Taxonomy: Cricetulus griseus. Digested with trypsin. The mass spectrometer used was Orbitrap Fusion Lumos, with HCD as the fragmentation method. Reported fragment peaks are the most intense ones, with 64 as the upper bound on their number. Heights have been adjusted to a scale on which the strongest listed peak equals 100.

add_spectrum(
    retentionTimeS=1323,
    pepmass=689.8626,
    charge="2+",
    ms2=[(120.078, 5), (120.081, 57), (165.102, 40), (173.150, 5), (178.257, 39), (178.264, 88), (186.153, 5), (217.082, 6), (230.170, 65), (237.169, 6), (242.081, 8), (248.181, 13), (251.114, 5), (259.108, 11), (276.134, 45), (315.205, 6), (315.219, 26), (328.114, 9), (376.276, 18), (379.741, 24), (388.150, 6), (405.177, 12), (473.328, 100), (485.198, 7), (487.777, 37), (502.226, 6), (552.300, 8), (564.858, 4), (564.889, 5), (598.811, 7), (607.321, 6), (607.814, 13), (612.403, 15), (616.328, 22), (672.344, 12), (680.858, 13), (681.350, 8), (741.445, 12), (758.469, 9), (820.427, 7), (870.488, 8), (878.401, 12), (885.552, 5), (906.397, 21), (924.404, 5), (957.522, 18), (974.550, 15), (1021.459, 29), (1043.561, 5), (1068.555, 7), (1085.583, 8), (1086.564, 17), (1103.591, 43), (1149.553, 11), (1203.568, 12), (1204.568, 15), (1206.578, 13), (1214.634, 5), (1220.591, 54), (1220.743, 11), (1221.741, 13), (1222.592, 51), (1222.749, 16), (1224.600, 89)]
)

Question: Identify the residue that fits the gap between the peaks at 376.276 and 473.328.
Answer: gap=97.052; residue=proline (P); residue mass=97.053

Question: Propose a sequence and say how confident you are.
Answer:
  FQESEERPK(tmt), probability 99%

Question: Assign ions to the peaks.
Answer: 120.081 -> F immonium; 217.082 -> internal ES; 230.170 -> whole tag; 259.108 -> b2-NH3; 276.134 -> b2; 376.276 -> y1; 379.741 -> y4++; 388.150 -> b3-NH3; 405.177 -> b3; 473.328 -> y2; 487.777 -> y6++; 502.226 -> b8++; 552.300 -> y7++; 607.321 -> y8-H2O++; 607.814 -> y8-NH3++; 612.403 -> y3-NH3; 616.328 -> y8++; 680.858 -> precursor-H2O++; 681.350 -> precursor-NH3++; 741.445 -> y4-NH3; 758.469 -> y4; 870.488 -> y5-NH3; 878.401 -> a7; 906.397 -> b7; 957.522 -> y6-NH3; 974.550 -> y6; 1085.583 -> y7-H2O; 1086.564 -> y7-NH3; 1103.591 -> y7

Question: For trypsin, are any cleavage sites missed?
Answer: Zero missed sites.